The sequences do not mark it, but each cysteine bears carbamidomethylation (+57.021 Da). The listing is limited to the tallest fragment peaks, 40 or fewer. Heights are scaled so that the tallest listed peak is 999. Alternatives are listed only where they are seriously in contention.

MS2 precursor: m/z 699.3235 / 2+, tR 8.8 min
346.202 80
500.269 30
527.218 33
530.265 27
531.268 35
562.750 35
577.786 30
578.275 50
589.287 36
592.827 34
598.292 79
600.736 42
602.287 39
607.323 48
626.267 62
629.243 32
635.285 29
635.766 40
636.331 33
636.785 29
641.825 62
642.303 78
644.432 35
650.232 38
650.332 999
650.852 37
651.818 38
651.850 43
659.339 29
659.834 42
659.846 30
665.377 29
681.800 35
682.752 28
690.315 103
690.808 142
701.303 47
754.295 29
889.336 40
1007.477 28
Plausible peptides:
1) DRKES[Phospho]LNEAQK	firm
Chemical formula: C53H93N18O24P; Calculated monoisotopic mass: 1396.6348 Da; Matched intensity: 56%; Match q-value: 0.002; Observed mass: 1396.632 Da; Stretches of unproven order: D1-L6, N7-E8, A9-Q10
Fragment assignments: 346.202 (y3), 589.287 (y5), 592.827 (y10-H3PO4++), 598.292 (b5-H3PO4), 626.267 (b10++), 650.332 (precursor-H3PO4++), 690.315 (precursor-H2O++), 690.808 (precursor-NH3++)

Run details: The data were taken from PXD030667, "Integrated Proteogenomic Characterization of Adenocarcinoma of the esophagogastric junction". Taxon: Homo sapiens. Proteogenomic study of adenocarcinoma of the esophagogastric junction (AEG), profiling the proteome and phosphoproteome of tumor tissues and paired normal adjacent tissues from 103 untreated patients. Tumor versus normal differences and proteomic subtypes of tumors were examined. The digestion used trypsin. The data come from autoflex.